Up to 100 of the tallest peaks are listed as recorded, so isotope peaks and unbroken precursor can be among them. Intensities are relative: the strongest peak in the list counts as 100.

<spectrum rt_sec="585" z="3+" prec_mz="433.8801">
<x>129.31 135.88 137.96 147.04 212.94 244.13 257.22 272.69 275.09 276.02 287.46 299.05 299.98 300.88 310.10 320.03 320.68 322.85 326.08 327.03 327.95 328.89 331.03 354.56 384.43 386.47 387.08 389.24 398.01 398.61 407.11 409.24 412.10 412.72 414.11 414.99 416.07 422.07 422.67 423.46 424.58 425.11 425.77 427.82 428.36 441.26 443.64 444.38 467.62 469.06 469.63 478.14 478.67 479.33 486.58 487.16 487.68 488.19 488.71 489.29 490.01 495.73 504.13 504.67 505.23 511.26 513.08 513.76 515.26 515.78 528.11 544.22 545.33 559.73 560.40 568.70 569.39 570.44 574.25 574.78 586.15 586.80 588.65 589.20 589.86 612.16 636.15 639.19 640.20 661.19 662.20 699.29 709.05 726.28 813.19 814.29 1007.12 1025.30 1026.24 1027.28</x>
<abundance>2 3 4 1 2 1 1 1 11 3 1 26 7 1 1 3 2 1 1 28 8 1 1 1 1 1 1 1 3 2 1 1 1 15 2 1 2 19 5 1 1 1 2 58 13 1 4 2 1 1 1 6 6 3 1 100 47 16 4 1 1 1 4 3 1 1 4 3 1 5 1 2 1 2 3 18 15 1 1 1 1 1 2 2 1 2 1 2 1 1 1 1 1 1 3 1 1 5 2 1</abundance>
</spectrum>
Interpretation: YYSPQSSPDKK 99%
Matched intensity: 59%
Backbone bonds with an ion: 5 of 10
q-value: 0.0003
Species: Homo sapiens
Observed mass: 1298.618 Da
Termini: one end was not made by the enzyme
Order not fixed by the main ion series: P4-Q5, P8-D9
Peaks accounted for: 137.96 y2^2+, 275.09 y2, 299.05 a2, 320.03 b5^2+, 327.03 b2, 414.11 b3, 427.82 precursor-H2O^3+, 443.64 y8^2+, 478.14 y9-H2O^2+, 487.16 y4, 487.68 y9^2+, 504.13 b9-H2O^2+, 513.08 b9^2+, 639.19 b5, 640.20 b5 iso1, 813.19 b7, 814.29 b7 iso1, 1025.30 b9, 1026.24 b9 iso1

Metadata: Sample from Homo sapiens. The protein sample was treated with trypsin for digestion. Mass spectrometer used: LTQ Orbitrap Velos. The fragment scans are low resolution (about ±0.5 m/z).